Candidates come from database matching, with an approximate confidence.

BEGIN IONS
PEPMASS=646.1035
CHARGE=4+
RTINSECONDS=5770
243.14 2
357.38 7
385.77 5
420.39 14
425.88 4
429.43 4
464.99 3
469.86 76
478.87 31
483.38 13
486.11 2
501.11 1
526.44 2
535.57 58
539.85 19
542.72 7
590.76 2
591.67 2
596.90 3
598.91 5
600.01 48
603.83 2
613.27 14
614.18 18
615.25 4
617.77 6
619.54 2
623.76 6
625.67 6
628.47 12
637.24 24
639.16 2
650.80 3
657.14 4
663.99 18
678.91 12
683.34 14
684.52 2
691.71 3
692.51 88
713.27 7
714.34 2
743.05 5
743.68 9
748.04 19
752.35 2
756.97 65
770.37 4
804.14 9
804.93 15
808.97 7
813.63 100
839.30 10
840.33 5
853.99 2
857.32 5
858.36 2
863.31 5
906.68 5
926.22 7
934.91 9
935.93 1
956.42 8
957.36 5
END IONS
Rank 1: [TMT6plex]-GLTIVGSVLEGTFLDNHPQAQR - 99%
Modifications: a TMT 6/10/11-plex tag on the N-terminus | Molecular formula: C111[13C]4H186N31[15N]O35 | Error: -0.5 ppm | Bonds covered: 11 of 21 | Order not fixed by the main ion series: G1-I4, S7-V8, N16-R22
What each peak is: y7^2 (425.88), b8^2 (478.87), b3-H2O or y8^2 (483.38), b9^2 (535.57), y9^2 (539.85), b10^2 (600.01), y10^2 (613.27), b4 (614.18), b4 isotope (615.25), b11^2 (628.47), y11^2 (663.99), b12^2 (678.91), y12-H2O^2 (683.34), y12^2 (692.51), b13-H2O^2 (743.68), y13-H2O^2 (748.04), y13^2 (756.97), b6 (770.37), b14^2 (808.97), y14^2 (813.63), y16^2 (906.68), y17^2 (934.91)

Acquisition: The sample comes from Mus musculus. Cleavage enzyme: trypsin. Acquired with CID fragmentation. Fragment tolerance: 0.5 m/z.